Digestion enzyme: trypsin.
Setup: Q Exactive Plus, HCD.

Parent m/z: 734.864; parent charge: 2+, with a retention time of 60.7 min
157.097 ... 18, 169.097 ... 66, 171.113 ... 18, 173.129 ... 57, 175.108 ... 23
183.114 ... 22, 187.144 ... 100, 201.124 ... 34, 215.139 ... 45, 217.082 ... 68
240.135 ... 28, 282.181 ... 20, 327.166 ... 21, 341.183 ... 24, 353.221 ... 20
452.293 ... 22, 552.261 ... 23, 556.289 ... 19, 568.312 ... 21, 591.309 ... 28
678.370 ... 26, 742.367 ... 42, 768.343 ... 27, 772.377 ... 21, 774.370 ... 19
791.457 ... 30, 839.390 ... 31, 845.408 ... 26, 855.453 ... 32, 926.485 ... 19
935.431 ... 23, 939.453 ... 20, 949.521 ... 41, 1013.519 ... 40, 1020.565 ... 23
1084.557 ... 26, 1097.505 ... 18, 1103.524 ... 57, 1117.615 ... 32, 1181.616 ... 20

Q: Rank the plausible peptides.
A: TDAPASALWDIM(ox)R(+6)
Certainty: 0.99
Runners-up: -

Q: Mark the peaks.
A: b_2 (217.082); y_5 (742.367); y_8-CH4SO (949.521); y_8 (1013.519); y_6 (855.453); y_10-CH4SO (1117.615); y_6-CH4SO (791.457); APA internal (240.135); y_10 2+ (591.309); y_5-CH4SO (678.370); y_9 (1084.557); y_9-CH4SO (1020.565); APAS internal (327.166); y_10 (1181.616); y_7 (926.485); y_4 (556.289)

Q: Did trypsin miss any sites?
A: No.

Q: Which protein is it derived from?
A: tRNA (guanine(26)-N(2))-dimethyltransferase (TRMT1, Q9NXH9), residues 488 to 500.

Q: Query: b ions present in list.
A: b2.